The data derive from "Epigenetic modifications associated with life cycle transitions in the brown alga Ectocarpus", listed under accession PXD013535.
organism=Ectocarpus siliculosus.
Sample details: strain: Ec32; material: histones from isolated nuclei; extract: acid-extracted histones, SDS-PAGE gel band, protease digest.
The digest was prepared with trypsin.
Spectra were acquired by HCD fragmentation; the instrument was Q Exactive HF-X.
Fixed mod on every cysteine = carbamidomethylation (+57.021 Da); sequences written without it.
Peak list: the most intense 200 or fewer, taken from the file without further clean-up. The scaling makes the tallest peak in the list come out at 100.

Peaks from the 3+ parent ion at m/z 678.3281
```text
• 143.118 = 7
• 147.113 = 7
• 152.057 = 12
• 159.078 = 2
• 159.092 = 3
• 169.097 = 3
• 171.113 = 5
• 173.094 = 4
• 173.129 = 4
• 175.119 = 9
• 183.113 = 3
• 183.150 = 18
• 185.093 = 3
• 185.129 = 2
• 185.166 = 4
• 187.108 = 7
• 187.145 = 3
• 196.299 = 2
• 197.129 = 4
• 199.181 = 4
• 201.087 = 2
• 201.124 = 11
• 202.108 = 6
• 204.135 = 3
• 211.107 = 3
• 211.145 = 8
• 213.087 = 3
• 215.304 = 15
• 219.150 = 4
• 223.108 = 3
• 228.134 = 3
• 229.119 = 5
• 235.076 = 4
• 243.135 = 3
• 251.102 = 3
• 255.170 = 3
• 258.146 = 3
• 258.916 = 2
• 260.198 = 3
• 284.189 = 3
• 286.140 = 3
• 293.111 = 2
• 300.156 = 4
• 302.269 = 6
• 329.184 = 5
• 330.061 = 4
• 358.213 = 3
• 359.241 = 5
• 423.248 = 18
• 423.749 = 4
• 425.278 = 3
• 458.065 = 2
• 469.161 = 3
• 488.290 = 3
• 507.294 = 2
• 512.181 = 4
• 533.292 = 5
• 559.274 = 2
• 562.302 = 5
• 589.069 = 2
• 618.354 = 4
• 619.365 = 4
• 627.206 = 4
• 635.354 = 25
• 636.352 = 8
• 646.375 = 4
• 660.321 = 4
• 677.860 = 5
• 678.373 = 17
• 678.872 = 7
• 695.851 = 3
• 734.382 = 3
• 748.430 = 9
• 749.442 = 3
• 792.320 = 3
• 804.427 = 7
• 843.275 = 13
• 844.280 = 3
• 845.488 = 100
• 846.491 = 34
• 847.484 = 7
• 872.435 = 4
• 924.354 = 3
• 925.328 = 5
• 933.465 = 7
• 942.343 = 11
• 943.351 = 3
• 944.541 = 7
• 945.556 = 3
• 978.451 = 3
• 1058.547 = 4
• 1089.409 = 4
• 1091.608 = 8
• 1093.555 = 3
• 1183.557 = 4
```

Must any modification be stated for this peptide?
Affirmative: oxidation on M1.

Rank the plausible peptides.
1) M[Oxidation]SNYDTDVFVPIFEAIR (prob. 0.99)

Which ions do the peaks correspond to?
173.09 internal-EA-CO, 175.12 y1, 183.15 internal-PI-CO, 185.13 internal-AI, 197.13 internal-VP, 201.09 internal-EA, 211.15 internal-PI, 235.08 b2, 358.21 internal-PIF, 359.24 y3, 423.25 y7²⁺, 423.75 y7²⁺+i, 488.29 y4, 512.18 b4, 627.21 b5, 635.35 y5, 636.35 y5+i, 748.43 y6, 843.28 b7, 844.28 b7+i, 845.49 y7, 846.49 y7+i, 924.35 b8-H2O, 925.33 b8-NH3, 942.34 b8, 943.35 b8+i, 944.54 y8, 1089.41 b9, 1091.61 y9

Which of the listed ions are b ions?
b2, b4, b5, b7, b8 and b9.

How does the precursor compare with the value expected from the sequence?
We calculate m/z 678.3277, so the error is +0.6 ppm.

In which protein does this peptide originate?
Alanine--tRNA ligase (ALARS, D7FPP9), residues 281 to 297.

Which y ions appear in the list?
y1, y3, y4, y5, y6, y7, y8 and y9.